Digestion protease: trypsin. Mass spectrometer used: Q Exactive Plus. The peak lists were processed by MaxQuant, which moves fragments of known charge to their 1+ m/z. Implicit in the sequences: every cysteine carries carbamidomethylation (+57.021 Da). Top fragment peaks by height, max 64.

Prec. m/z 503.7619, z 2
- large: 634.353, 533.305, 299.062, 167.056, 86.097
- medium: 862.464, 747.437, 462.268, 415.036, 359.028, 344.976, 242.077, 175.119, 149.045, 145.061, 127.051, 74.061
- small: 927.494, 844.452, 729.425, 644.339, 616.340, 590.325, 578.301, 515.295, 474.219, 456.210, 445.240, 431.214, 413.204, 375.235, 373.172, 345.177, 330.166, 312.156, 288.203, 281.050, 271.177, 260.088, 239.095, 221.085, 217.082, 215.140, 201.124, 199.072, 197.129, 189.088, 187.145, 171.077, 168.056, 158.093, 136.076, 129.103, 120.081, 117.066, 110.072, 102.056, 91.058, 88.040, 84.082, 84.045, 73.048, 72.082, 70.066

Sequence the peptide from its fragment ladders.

The precursor ion at m/z 503.7619 carries charge 2+, so its neutral mass is 1005.509 Da.

y series, C-terminal residue first, counted from water plus a proton (19.018):
y1 175.119: +156.101 = R
y2 288.203: +113.084 = L/I
y3 375.235: +87.032 = S
y4 462.268: +87.033 = S
y5 533.305: +71.037 = A
y6 634.353: +101.048 = T
y7 747.437: +113.084 = L/I
y8 862.464: +115.027 = D
Remaining mass between the last y ion and MH+: 144.05 = a gap that may be G + S (this step gives no order)

b-ion ladder, read starting at the N-terminus, from a single proton (1.007):
b ion 145.061: +144.054 = a gap that may be G + S (this step gives no order)
b ion 260.088: +115.027 = D
b ion 373.172: +113.084 = L/I
b ion 474.219: +101.047 = T

So far the sequence reads [gap 144.054]DLTASSLR, with masses in place of the unread parts. I and L are not distinguished.

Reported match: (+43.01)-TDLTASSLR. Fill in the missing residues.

144.054 Da is (+43.01)-T, whose residues add up to 144.053.
Whole peptide: calculated 1005.509 Da, measured 1005.509.

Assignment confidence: 90%
Labelled peaks: y6 634.353, imm L/I 86.097, y5 533.305, b2-H2O 242.077, y4 462.268, y8 862.464, y7 747.437, imm T 74.061, y1 175.119, b1 145.061, b3 373.172, b2 260.088, y7-H2O 729.425, b4-H2O 456.210, y3 375.235, a3 345.177, y8-H2O 844.452, y6-H2O 616.340, LT internal 215.140, SL internal 201.124, a1 117.066, b4 474.219, y2-NH3 271.177, DLT-H2O internal 312.156, DLT internal 330.166, y2 288.203, imm D 88.040, LT-CO internal 187.145, y4-NH3 445.240, LT-H2O internal 197.129, y5-H2O 515.295, y1-NH3 158.093